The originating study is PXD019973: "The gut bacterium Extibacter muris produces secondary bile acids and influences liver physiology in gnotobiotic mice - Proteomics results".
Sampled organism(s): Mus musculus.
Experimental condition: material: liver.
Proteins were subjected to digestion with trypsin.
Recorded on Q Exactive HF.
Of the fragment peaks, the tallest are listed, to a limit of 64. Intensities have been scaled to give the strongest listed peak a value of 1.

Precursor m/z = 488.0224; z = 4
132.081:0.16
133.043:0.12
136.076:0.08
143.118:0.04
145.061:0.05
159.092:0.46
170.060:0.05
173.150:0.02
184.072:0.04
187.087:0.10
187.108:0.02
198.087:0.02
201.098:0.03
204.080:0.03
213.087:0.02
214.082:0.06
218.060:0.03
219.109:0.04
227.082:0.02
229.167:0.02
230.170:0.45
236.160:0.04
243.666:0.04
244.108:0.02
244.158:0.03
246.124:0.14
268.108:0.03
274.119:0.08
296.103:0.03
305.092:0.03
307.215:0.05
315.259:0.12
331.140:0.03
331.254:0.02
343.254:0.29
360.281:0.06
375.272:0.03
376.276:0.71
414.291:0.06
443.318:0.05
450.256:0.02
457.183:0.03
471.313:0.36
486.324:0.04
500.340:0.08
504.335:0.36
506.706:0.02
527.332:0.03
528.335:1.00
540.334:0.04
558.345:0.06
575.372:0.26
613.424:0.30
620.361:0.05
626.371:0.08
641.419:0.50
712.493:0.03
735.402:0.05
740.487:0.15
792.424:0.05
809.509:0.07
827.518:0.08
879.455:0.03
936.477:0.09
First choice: (tmt)-LQGIVSWGSGC(cam)AQK(tmt) (99%)
Modified residues: a TMT 6/10/11-plex tag on the N-terminus, carbamidomethylation on C11 and a TMT 6/10/11-plex tag on K14
Formula: C80[13C]8H143N21[15N]2O24S
Theoretical neutral mass: 1948.0606 Da
Explained intensity: 82%
Bond coverage: 13 of 13
From protein: Serine protease 1 (PRSS1, P00760)
Position in protein: 210-223
Protein's organism: Bos taurus
Fragment matches: y1 = 376.276, y2 = 504.335, y3 = 575.372, y4 = 735.402, y5 = 792.424, y6 = 879.455, y7 = 936.477, b1 = 343.254, b2 = 471.313, b3 = 528.335, b4 = 641.419, b5 = 740.487, b6 = 827.518, y2-H2O = 486.324, y2-NH3++ = 244.158, y3-NH3 = 558.345, b6-H2O = 809.509, a1 = 315.259, a2 = 443.318, a3 = 500.340, a4 = 613.424, a5 = 712.493, internal-GS = 145.061, internal-VS = 187.108, internal-GC(cam) = 218.060, internal-WG = 244.108, internal-SW-CO = 246.124, internal-SW = 274.119, internal-SGC(cam) = 305.092, internal-SWG = 331.140, C(cam) immonium = 133.043, W immonium = 159.092, intact tag = 230.170